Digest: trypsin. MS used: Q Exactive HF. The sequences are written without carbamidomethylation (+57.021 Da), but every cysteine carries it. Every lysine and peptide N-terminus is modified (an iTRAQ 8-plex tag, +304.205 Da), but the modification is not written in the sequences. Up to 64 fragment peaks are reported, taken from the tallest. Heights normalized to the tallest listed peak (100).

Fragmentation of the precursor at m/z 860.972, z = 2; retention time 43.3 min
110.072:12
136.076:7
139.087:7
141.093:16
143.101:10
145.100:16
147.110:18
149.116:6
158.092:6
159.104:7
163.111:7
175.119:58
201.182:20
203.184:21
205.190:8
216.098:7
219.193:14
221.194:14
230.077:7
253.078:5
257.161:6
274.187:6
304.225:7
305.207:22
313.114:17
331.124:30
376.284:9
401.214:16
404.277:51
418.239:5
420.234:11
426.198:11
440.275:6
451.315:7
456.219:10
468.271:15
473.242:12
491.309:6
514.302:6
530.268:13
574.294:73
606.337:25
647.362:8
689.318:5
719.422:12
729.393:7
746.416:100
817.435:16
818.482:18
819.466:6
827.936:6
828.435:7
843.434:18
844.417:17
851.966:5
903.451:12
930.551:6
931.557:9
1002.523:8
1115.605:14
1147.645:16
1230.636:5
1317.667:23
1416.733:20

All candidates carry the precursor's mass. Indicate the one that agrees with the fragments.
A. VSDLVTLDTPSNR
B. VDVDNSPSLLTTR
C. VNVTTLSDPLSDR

A, peptide VSDLVTLDTPSNR. b and y ions matched: 15 for A, 3 for B and 3 for C.

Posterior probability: 99%
Fragment ions: 158.09 -> y1-NH3, 175.12 -> y1, 376.28 -> a1, 404.28 -> b1, 456.22 -> y4-NH3, 473.24 -> y4, 491.31 -> b2, 574.29 -> y5, 606.34 -> b3, 689.32 -> y6, 719.42 -> b4, 818.48 -> b5, 851.97 -> parent-H2O 2+, 903.45 -> y8, 1002.52 -> y9, 1115.61 -> y10, 1147.65 -> b8, 1230.64 -> y11, 1317.67 -> y12